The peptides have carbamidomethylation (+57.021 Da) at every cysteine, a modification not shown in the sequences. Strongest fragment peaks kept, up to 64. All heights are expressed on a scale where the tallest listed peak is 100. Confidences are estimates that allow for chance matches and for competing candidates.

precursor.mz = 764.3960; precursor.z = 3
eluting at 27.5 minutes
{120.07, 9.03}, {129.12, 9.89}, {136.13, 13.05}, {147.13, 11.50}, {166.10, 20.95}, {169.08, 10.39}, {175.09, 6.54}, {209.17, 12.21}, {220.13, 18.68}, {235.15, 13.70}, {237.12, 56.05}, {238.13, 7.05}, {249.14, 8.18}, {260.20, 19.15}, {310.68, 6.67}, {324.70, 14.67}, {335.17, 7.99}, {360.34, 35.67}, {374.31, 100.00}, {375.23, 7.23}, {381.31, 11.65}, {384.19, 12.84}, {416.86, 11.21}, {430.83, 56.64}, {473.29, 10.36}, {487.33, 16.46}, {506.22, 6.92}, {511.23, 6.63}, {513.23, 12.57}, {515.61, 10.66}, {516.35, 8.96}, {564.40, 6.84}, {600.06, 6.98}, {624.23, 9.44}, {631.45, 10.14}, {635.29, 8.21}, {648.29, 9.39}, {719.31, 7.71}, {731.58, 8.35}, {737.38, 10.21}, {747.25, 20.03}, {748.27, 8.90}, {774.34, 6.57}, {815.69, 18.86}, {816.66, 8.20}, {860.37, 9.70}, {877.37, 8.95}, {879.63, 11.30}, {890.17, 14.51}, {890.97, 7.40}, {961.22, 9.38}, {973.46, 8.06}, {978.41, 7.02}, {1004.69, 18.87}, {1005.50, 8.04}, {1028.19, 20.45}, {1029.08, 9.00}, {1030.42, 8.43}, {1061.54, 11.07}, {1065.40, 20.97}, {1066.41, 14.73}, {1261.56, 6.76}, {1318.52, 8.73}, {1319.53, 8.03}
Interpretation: VHFEPHLIGPVSTLEEMDIK
Confidence in the match: 0.99
Mods: none; Formula: C104H163N25O31S; Share of listed intensity explained: 59%; Cleavages seen: 17 of 19; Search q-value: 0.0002; Protein: E3 ubiquitin-protein ligase Bre1 (Bre1, Q9VRP9); Protein's organism: Drosophila melanogaster; Neutral mass: 2290.166 Da; Stretches of unproven order: P5-H6, L14-E15
Annotated peaks:
120.07 imm F
129.12 y1-H2O
147.13 y1
209.17 a2
237.12 b2
260.20 y2
374.31 b6^2
375.23 y3
384.19 b3
430.83 b7^2
487.33 b8^2
506.22 y4
513.23 b4
564.40 b10^2
631.45 y11^2
635.29 y5
648.29 b12-H2O^2
719.31 a6
731.58 y19^3
747.25 b6 or y6-NH3
860.37 b7 or y7-NH3
877.37 y7
890.17 y16^2
973.46 b8
978.41 y8
1028.19 y18^2
1030.42 b9
1065.40 y9
1066.41 y9 isotope
1261.56 y11
1318.52 y12
1319.53 y12 isotope

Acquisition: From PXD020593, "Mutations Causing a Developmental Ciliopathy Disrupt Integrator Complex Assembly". Species listed for the study: Drosophila melanogaster and Homo sapiens. The digesting enzyme was trypsin. Note that the instrument was Orbitrap Fusion. Low-resolution MS/MS; allow 0.5 m/z on fragment masses.